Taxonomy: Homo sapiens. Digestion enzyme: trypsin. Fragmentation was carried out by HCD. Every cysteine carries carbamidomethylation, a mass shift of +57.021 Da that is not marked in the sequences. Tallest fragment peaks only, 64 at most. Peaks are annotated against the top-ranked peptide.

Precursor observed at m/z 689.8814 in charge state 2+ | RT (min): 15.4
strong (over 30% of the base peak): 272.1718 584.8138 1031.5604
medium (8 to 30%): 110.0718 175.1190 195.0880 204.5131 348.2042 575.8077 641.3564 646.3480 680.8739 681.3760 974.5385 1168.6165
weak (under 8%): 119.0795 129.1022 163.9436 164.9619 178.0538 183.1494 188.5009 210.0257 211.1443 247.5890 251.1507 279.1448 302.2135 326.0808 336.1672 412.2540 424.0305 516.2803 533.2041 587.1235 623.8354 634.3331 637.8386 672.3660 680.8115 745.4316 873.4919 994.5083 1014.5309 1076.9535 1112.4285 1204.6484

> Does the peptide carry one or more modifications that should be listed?
Nope.

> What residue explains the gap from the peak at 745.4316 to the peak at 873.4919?
Between the peaks lies a gap of 128.0603, matching glutamine (Q), for which the residue mass is 128.0586.

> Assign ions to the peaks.
175.12	y_1 +R
745.43	y_6
873.49	y_7 +Q
974.54	y_8 +T
1031.56	y_9 +G
516.28	y_9^2
1168.62	y_10 +H
584.81	y_10^2
641.36	y_11^2 +L
211.14	b_2 +PL
348.20	b_3 +H
634.33	b_6 +GTQ
1204.65	b_11
1014.53	y_9-NH3
575.81	y_10-H2O^2
183.15	a_2
680.87	precursor-H2O^2
195.09	int. HG
251.15	int. LH
110.07	imm. H
681.38	precursor-H2O^2 iso1

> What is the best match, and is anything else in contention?
1. PLHGTQNTINKR - very high, 99%

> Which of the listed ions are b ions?
b2, b3, b6 and b11.

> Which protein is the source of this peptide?
Avidin (AVD, P02701, Gallus gallus), residues 72 to 83.

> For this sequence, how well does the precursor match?
Theory gives m/z 689.8811; the error is then +0.4 ppm.